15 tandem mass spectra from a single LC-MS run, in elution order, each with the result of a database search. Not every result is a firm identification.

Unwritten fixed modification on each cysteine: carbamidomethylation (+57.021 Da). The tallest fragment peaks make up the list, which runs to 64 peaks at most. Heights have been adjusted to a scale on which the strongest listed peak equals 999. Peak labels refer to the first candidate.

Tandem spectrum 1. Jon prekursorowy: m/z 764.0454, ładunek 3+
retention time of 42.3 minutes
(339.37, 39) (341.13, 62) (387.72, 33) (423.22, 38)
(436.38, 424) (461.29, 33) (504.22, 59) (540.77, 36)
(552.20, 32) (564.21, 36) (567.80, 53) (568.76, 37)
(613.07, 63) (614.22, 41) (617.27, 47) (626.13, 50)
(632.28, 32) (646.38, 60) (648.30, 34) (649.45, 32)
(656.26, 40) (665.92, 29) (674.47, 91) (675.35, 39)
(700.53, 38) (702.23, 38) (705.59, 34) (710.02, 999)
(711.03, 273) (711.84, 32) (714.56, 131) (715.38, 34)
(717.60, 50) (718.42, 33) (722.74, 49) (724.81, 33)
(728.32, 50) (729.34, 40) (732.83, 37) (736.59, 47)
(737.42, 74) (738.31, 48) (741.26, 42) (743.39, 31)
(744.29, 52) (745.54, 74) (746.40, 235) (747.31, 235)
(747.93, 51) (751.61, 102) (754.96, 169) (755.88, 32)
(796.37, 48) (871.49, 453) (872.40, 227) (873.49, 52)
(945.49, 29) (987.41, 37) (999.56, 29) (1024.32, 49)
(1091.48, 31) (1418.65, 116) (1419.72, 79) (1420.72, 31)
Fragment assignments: {"436.38": "y(9) 2+", "617.27": "y(13) 2+", "674.47": "b(14) 2+", "710.02": "b(15) 2+", "714.56": "y(15) 2+", "871.49": "y(9)", "872.40": "y(9) isotope", "999.56": "y(11)", "1418.65": "b(15)", "1419.72": "b(15) isotope"}
Peptide: HPPAAYGAPPPAYGAPPPAYGGGR isolated at M+1, probability 0.90
Backbone bonds with an ion: 5 of 23
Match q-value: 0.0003
Observed mass: 2289.114 Da (M+1 peak)

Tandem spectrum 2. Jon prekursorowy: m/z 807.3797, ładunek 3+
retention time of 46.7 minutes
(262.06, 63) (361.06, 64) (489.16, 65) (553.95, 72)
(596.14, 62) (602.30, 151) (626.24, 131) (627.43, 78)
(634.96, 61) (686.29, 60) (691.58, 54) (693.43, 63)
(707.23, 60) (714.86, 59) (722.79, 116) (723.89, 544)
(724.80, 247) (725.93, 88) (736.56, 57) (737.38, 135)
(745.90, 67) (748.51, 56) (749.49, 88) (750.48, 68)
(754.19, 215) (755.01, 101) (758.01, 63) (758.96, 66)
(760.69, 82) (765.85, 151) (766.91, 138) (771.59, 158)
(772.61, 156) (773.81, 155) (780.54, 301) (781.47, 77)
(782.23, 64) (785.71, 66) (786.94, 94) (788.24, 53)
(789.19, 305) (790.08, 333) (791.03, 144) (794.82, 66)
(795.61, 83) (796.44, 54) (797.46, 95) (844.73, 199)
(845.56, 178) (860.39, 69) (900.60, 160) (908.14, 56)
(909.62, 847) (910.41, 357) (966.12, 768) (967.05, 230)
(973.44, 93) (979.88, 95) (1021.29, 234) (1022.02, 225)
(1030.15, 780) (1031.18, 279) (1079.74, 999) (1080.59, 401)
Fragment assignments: {"262.06": "b(2)", "361.06": "b(3)", "489.16": "b(4)", "602.30": "y(5) or b(5)", "723.89": "y(13) 2+", "771.59": "y(14)-H2O 2+", "780.54": "y(14) 2+", "844.73": "y(15) 2+", "860.39": "b(7)", "900.60": "b(16)-H2O 2+ or y(16)-H2O 2+", "909.62": "y(16) 2+ or b(16) 2+", "966.12": "y(17) 2+", "973.44": "b(8)", "1030.15": "y(18) 2+", "1079.74": "y(19) 2+"}
Peptide: TCVQIEEIPEDNTAGCDAIRK isolated at M+1, probability 0.90
Backbone bonds with an ion: 6 of 20
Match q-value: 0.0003
Observed mass: 2419.117 Da (M+1 peak)

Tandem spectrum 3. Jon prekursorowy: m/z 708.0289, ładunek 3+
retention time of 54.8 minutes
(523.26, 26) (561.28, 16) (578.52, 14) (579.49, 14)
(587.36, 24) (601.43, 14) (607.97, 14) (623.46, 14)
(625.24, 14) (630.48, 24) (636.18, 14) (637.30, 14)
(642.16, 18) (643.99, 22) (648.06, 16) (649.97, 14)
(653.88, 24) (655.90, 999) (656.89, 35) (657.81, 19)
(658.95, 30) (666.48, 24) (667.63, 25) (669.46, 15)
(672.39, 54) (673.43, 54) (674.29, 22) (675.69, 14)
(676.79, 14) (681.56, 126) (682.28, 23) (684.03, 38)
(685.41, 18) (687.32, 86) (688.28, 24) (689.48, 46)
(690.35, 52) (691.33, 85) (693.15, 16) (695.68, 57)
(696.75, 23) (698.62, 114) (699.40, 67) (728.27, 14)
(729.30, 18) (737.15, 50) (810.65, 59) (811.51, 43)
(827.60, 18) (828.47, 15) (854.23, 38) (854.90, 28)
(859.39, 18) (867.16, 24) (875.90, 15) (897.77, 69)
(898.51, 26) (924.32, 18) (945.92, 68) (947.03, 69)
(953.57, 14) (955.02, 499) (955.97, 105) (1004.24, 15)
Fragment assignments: {"523.26": "y(9) 2+", "587.36": "y(10) 2+", "643.99": "y(11) 2+", "691.33": "a(7)", "810.65": "y(14) 2+"}
Peptide: LVNSSFADLQKPQMELDGK isolated at M+2, probability 0.60
Observed mass: 2121.065 Da (M+2 peak)

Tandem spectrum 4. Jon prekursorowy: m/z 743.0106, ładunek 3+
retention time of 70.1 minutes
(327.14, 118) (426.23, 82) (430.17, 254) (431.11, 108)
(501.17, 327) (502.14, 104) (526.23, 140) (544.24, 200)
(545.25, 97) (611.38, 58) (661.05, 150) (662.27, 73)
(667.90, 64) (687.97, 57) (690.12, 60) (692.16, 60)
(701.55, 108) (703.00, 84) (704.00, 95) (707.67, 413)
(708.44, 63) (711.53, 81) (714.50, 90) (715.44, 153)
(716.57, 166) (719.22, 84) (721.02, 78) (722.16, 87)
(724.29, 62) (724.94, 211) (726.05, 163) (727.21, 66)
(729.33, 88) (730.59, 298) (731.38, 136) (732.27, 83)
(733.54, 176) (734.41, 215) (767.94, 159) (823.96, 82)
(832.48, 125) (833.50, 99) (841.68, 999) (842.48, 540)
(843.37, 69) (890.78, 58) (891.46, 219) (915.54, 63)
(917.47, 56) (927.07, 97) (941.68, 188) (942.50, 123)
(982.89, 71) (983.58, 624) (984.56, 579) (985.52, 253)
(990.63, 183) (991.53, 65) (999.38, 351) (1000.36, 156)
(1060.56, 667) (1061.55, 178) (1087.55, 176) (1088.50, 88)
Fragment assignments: {"526.23": "b(5)-H2O", "544.24": "b(5)", "545.25": "b(5) isotope", "715.44": "b(12)-H2O 2+", "724.29": "b(12) 2+", "767.94": "y(14) 2+", "841.68": "y(15) 2+", "890.78": "y(16) 2+", "917.47": "b(8)-NH3", "941.68": "y(17) 2+", "999.38": "y(18) 2+"}
Peptide: DLDTVFENDFHNPTFSAGAK isolated at M+2, probability 0.80
Observed mass: 2226.010 Da (M+2 peak)

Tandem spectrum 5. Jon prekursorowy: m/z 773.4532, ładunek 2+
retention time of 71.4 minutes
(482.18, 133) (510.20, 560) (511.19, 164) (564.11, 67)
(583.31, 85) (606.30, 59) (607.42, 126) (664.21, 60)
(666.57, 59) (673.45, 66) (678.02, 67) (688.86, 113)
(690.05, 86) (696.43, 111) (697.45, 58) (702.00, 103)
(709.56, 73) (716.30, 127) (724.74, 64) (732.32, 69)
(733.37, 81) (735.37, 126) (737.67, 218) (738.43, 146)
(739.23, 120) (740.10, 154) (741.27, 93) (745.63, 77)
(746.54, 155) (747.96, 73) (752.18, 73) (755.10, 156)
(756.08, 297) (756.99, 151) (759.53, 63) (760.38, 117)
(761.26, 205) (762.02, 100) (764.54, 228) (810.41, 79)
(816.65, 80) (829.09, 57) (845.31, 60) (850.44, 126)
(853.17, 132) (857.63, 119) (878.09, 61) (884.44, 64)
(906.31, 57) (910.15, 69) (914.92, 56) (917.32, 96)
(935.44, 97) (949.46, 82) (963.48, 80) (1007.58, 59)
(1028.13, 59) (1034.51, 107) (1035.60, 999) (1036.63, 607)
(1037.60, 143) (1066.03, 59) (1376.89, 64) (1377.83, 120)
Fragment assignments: {"482.18": "a(5)", "510.20": "b(5)", "511.19": "b(5) isotope", "607.42": "b(6)", "664.21": "b(7)", "688.86": "y(14) 2+", "696.43": "y(7)-NH3", "697.45": "y(7)-NH3 isotope", "735.37": "b(8)", "737.67": "y(15) 2+", "810.41": "y(8)", "1035.60": "y(11)", "1036.63": "y(11) isotope", "1376.89": "y(14)"}
Peptide: APPMIPGAPVVGGLLR isolated at M+1, probability 0.40
Observed mass: 1544.892 Da (M+1 peak)

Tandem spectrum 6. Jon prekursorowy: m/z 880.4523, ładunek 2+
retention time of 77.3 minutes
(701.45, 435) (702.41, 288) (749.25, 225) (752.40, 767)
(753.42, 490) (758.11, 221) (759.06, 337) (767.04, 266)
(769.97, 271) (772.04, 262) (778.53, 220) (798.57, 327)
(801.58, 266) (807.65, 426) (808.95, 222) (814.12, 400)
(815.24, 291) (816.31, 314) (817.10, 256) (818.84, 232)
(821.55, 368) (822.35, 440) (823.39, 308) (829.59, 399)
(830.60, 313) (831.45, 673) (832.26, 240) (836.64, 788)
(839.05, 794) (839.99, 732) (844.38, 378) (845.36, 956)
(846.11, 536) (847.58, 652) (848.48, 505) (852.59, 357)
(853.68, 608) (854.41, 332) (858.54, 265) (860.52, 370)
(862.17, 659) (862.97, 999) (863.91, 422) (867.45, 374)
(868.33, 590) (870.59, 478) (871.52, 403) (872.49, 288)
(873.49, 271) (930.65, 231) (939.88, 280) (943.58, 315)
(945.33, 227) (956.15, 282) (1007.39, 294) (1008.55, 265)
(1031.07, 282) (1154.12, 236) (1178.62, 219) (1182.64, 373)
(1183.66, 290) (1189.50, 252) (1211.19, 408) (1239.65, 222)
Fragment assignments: {"752.40": "y(7)", "821.55": "b(7)", "867.45": "y(8)", "1007.39": "b(9)", "1182.64": "y(11)", "1183.66": "y(11) isotope", "1239.65": "y(12)"}
Peptide: GWLYGPFADPPIVGNR isolated at M+1, probability 0.70
Observed mass: 1758.890 Da (M+1 peak)

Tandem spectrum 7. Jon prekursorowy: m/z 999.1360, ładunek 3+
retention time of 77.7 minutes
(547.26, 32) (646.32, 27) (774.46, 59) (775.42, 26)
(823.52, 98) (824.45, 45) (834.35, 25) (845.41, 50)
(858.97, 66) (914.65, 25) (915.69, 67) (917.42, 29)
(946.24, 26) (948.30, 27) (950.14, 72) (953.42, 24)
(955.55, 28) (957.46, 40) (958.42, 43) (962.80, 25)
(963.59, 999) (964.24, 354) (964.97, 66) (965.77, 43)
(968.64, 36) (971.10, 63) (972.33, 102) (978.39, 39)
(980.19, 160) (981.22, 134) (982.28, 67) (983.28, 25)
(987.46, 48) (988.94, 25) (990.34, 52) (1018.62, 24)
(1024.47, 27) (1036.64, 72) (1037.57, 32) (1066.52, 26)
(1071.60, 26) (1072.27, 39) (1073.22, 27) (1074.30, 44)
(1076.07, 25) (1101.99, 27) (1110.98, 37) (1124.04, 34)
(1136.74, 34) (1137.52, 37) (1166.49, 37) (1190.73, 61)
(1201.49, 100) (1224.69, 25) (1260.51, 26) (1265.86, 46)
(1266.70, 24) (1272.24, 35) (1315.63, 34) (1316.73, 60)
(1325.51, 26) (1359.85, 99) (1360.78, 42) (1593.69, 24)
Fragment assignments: {"547.26": "y(5)", "646.32": "y(6)", "774.46": "y(8)", "775.42": "y(8) isotope", "823.52": "y(16) 2+", "834.35": "b(7)-H2O", "845.41": "y(9)", "858.97": "y(17) 2+", "915.69": "y(18) 2+", "958.42": "y(10)", "980.19": "y(19) 2+", "1072.27": "y(21) 2+", "1110.98": "b(20) 2+", "1136.74": "y(22) 2+", "1201.49": "y(23) 2+", "1224.69": "b(23) 2+", "1359.85": "y(26) 2+"}
Peptide: EFSTEEEAIELANDTHYGLAGAVISGDR isolated at M+1, probability 0.99
Backbone bonds with an ion: 13 of 27
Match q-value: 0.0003
Observed mass: 2994.386 Da (M+1 peak)

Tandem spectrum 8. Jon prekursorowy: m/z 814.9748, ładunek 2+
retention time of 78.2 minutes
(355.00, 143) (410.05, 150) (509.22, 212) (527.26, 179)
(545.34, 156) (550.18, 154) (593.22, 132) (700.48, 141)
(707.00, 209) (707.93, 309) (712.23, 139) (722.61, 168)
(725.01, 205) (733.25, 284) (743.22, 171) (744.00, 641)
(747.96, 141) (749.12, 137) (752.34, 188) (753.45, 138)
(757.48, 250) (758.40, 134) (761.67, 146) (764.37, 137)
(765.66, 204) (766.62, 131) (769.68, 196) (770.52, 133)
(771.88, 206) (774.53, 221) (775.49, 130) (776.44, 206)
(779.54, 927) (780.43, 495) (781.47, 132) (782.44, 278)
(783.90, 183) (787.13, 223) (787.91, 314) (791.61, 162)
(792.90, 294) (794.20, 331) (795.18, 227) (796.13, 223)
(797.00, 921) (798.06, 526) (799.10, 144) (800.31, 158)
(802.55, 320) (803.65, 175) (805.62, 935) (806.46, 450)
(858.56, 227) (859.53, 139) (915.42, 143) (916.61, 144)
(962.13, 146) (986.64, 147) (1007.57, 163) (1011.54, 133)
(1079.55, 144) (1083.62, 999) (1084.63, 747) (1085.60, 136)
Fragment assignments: {"527.26": "b(6)-H2O", "545.34": "b(6)", "752.34": "b(9)-H2O", "761.67": "y(7)", "805.62": "parent-H2O 2+", "858.56": "y(8)", "859.53": "y(8) isotope", "915.42": "y(9)", "986.64": "y(10)", "1079.55": "b(12)", "1083.62": "y(11)", "1084.63": "y(11) isotope"}
Peptide: VSLSGTPAGPLVALAFK isolated at M+1, probability 0.80
Observed mass: 1627.935 Da (M+1 peak)

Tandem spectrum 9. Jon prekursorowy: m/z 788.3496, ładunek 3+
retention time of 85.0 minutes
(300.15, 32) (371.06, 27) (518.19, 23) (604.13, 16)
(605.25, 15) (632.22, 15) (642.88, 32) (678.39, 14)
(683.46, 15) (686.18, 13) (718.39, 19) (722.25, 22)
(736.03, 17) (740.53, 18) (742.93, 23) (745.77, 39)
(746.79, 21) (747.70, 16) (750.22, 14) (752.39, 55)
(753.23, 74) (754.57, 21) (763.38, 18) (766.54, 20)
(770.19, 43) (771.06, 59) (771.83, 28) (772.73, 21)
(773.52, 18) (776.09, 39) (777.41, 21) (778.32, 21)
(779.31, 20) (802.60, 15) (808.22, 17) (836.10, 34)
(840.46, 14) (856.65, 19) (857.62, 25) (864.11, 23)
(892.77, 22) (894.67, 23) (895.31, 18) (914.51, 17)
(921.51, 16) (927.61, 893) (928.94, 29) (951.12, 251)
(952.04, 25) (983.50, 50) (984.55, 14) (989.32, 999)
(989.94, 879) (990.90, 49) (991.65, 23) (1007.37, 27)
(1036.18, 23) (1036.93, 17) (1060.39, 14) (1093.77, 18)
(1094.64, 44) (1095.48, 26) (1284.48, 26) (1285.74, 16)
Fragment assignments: {"518.19": "y(4)", "642.88": "b(12) 2+", "742.93": "b(14) 2+", "989.32": "y(8)-H2O", "1007.37": "y(8)", "1094.64": "b(20) 2+", "1284.48": "b(12)"}
Peptide: CTADGVYFAEAVAECSLEDVR isolated at M+1, probability 0.80
Observed mass: 2362.027 Da (M+1 peak)

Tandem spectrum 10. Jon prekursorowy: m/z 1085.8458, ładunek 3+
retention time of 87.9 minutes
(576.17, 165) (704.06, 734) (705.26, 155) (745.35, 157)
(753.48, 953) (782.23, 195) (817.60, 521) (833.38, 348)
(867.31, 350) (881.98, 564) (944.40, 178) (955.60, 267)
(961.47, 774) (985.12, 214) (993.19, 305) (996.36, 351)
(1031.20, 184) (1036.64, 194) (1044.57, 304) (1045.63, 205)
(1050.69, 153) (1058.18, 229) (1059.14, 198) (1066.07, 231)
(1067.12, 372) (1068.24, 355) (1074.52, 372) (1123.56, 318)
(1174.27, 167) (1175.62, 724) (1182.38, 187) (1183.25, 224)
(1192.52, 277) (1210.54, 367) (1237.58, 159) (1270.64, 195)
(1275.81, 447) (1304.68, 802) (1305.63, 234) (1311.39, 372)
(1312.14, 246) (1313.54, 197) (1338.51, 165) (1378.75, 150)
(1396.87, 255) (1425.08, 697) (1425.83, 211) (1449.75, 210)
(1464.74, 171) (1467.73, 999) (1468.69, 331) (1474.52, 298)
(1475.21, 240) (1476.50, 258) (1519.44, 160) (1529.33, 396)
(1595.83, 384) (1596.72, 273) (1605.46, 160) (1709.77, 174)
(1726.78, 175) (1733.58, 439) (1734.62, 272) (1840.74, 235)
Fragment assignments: {"745.35": "y(7)", "944.40": "b(9)-H2O or y(26)-H2O 3+", "993.19": "b(18) 2+", "1036.64": "y(9)", "1123.56": "y(10)", "1174.27": "b(21) 2+", "1182.38": "y(21) 2+", "1270.64": "y(11)", "1275.81": "y(22) 2+", "1311.39": "y(23) 2+", "1425.08": "y(26) 2+", "1474.52": "y(27) 2+", "1519.44": "b(27) 2+"}
Peptide: CFVGGLAWATDDHNLQQAFSQYGEILDAK isolated at M+1, probability 0.85
Backbone bonds with an ion: 11 of 28
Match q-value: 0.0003
Observed mass: 3254.516 Da (M+1 peak)

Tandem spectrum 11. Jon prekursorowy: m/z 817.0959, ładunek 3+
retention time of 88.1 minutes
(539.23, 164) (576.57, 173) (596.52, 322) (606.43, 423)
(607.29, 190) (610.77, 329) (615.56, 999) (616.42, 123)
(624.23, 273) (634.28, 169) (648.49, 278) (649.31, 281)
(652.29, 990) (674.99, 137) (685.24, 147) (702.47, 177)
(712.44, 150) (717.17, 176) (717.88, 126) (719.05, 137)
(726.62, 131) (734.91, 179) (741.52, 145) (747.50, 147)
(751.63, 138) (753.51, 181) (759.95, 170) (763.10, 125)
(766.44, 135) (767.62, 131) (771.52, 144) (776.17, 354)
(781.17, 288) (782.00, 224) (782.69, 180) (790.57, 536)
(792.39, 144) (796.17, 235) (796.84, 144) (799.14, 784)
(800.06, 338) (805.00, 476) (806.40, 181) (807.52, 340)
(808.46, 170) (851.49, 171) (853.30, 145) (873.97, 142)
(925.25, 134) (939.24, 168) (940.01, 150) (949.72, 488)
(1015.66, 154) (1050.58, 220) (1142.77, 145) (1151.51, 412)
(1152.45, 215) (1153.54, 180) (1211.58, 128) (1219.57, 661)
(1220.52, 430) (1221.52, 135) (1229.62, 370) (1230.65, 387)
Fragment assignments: no assignments
Peptide: not identified
Observed mass: 2448.266 Da

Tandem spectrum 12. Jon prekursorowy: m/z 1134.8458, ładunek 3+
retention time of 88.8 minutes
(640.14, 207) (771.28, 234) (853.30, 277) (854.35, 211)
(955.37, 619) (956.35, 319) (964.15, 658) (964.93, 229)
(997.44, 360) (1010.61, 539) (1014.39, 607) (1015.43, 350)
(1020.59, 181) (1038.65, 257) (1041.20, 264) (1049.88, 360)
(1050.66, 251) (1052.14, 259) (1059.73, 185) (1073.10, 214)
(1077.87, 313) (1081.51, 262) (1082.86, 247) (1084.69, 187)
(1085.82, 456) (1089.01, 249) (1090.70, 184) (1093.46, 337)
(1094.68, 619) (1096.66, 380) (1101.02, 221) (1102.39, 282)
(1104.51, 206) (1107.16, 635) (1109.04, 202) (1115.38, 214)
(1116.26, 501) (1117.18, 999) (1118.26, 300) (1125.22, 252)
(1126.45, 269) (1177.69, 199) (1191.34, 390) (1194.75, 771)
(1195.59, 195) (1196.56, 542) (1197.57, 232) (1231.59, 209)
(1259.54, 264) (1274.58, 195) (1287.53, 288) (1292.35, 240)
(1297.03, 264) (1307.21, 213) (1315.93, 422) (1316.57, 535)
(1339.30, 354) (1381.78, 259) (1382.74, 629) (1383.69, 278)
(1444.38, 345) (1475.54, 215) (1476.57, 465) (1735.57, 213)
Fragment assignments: {"640.14": "b(5)", "771.28": "b(6)", "955.37": "y(9)", "956.35": "y(9) isotope", "964.15": "y(19) 2+", "1010.61": "b(18) 2+", "1014.39": "b(8)", "1015.43": "b(8) isotope", "1049.88": "y(21) 2+", "1094.68": "b(20)-H2O 2+", "1115.38": "b(9)", "1194.75": "y(24) 2+", "1196.56": "y(12)", "1197.57": "y(12) isotope", "1274.58": "b(24) 2+", "1287.53": "y(25) 2+", "1307.21": "y(26)-H2O 2+", "1316.57": "y(26) 2+", "1339.30": "b(25)-H2O 2+", "1381.78": "y(27) 2+", "1382.74": "y(14)", "1383.69": "y(14) isotope", "1475.54": "b(13)", "1735.57": "b(15)"}
Peptide: WENPLMGWTSTGDPYANVGEAGLTFDSAESAK isolated at M+1, probability 0.90
Backbone bonds with an ion: 12 of 31
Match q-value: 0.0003
Observed mass: 3401.516 Da (M+1 peak)

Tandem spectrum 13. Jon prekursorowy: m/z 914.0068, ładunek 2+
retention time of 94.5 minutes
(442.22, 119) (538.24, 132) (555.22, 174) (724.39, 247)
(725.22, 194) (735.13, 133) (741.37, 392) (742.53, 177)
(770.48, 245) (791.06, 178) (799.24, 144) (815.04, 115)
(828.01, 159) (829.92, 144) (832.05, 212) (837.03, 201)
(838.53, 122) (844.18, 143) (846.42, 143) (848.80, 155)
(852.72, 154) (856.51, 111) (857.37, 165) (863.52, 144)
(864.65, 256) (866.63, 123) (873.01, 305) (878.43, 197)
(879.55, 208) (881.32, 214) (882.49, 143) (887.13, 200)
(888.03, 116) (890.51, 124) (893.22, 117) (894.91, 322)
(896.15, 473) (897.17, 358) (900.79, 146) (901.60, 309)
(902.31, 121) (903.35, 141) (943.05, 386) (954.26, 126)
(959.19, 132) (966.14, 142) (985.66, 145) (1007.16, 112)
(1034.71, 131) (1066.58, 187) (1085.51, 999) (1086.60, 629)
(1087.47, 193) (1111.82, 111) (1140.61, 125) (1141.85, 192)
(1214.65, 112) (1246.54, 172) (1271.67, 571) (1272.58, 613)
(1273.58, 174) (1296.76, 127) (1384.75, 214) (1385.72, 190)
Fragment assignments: {"442.22": "b(4)", "538.24": "b(5)-NH3", "555.22": "b(5)", "724.39": "b(6)-NH3", "741.37": "b(6)", "742.53": "b(6) isotope", "838.53": "b(7)", "1066.58": "b(9)", "1085.51": "y(9)", "1086.60": "y(9) isotope", "1271.67": "y(10)", "1384.75": "y(11)", "1385.72": "y(11) isotope"}
Peptide: TNLLLWPVEEIETLR isolated at M+1, probability 0.60
Observed mass: 1825.999 Da (M+1 peak)

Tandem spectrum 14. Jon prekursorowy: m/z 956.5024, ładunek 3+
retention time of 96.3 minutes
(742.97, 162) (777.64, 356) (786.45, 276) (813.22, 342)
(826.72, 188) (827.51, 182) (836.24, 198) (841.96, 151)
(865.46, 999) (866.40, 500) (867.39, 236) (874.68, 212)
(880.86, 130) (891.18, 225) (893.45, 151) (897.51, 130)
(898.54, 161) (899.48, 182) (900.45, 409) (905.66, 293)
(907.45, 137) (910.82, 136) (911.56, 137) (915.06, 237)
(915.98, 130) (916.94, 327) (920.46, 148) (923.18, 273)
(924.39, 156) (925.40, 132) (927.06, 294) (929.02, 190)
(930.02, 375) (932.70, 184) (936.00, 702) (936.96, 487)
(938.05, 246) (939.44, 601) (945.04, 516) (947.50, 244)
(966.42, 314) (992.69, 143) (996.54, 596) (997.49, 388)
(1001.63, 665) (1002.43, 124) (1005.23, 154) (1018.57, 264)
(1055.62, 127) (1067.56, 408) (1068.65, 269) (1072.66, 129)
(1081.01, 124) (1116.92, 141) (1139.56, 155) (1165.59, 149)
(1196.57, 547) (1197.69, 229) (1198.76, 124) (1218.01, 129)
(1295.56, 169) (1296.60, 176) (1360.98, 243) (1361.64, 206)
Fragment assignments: {"742.97": "b(13) 2+", "786.45": "b(14) 2+", "836.24": "b(15) 2+", "865.46": "y(7)", "866.40": "y(7) isotope", "900.45": "b(16) 2+", "936.00": "b(17) 2+", "996.54": "y(8)", "997.49": "y(8) isotope", "1001.63": "b(18) 2+", "1067.56": "y(9)", "1068.65": "y(9) isotope", "1196.57": "y(10)", "1197.69": "y(10) isotope", "1360.98": "b(24) 2+"}
Peptide: VDVDELKPIAEQFSVEAMPTFLFIK isolated at M+1, probability 0.90
Backbone bonds with an ion: 7 of 24
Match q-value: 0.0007
Observed mass: 2866.485 Da (M+1 peak)

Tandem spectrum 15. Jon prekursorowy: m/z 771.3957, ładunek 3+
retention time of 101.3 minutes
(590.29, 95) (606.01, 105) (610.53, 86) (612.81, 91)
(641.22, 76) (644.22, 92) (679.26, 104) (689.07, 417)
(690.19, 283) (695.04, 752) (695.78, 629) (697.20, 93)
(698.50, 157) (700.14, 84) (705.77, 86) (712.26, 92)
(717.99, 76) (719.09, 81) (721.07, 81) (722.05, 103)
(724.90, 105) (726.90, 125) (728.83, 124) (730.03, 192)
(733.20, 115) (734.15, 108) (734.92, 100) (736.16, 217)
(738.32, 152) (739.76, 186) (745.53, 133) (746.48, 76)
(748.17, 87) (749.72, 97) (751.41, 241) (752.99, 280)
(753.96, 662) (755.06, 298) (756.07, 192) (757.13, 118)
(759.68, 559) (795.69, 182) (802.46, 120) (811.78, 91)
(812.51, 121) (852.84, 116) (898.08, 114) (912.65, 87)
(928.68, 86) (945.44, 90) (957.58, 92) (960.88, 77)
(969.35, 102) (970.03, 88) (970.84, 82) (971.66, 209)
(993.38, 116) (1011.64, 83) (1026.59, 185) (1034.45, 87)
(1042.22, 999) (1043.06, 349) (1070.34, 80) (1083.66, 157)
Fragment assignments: no assignments
Peptide: none found
Observed mass: 2311.165 Da

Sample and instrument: The digest was prepared with trypsin. Dissociation method: CID. Expect fragment mass errors of up to 0.5 m/z.